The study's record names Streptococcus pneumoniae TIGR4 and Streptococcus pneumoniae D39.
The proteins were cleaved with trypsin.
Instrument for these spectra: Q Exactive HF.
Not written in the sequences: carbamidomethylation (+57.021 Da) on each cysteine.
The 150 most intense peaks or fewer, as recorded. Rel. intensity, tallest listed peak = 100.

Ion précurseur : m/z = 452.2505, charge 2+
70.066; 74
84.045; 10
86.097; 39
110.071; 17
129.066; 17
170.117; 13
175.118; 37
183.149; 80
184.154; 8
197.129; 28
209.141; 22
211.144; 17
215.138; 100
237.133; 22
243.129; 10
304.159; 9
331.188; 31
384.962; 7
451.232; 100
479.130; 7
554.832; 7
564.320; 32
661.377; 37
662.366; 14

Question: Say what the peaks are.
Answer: [(175.118, "y1"), (304.159, "y2"), (564.320, "y4"), (661.377, "y5"), (331.188, "y5(2+)"), (243.129, "b2"), (215.138, "a2"), (183.149, "internal IP-CO"), (211.144, "internal IP"), (70.066, "immonium P"), (84.045, "immonium E-H2O"), (86.097, "immonium L/I"), (184.154, "internal IP-CO isotope")]

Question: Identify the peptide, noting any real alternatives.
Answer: EIPIFER [95%]

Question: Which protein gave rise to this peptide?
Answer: Oligopeptide transport system permease protein AmiC (amiC, P0A4M7, Streptococcus pneumoniae), residues 125 to 131.

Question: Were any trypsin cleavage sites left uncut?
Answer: No missed sites.

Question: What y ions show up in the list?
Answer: y1, y2, y4 and y5.

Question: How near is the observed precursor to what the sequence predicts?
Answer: Using the theoretical m/z of 452.2504, one obtains an error of +0.3 ppm.